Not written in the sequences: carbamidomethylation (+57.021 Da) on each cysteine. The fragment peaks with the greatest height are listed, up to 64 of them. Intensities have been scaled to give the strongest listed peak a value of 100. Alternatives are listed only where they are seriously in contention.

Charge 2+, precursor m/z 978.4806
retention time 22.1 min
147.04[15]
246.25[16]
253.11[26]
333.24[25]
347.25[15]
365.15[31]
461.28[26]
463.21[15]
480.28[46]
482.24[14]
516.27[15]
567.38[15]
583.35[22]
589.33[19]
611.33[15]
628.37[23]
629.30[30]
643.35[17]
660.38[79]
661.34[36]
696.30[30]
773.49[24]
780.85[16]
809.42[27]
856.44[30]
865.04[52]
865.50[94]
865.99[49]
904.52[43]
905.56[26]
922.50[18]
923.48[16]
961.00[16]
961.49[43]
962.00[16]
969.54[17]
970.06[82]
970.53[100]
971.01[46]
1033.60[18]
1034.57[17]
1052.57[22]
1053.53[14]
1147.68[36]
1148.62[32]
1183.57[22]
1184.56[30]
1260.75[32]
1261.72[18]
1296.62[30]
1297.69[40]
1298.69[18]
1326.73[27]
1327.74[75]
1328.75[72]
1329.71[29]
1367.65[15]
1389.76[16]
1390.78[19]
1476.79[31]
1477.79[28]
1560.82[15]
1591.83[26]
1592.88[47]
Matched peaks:
147.04,y1
246.25,y2
333.24,y3
347.25,b3-H2O
365.15,b3
461.28,y4
463.21,b4-NH3
480.28,b4
567.38,b5
589.33,y5
643.35,y6-NH3
660.38,y6
661.34,y6 isotope
696.30,b6
773.49,y7
809.42,b7
865.04,y15++
904.52,y8
905.56,y8 isotope
923.48,b8
969.54,prec-H2O++
1033.60,y9
1052.57,b9
1053.53,b9 isotope
1147.68,y10
1148.62,y10 isotope
1183.57,b10
1260.75,y11
1261.72,y11 isotope
1296.62,b11
1367.65,b12
1389.76,y12
1476.79,y13
1477.79,y13 isotope
1591.83,y14
Top hit: LNHDSELNEMIAQQSVK
Chance of being right: 99%
Mods: none
Chemical formula: C81H134N24O30S
Matched intensity: 47%
From protein: Uncharacterized protein (Nmar_1041, A9A3K5)
Protein positions: 64-80

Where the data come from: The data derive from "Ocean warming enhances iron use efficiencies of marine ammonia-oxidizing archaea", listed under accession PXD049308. Biological source: Nitrosopumilus maritimus SCM1. The sample: strain: SCM1; material: whole cells; medium: trace metal clean medium with 1 mM ammonia. The digestion used trypsin. Instrument | Orbitrap Fusion. MS2 resolution: low (0.5 m/z tolerance).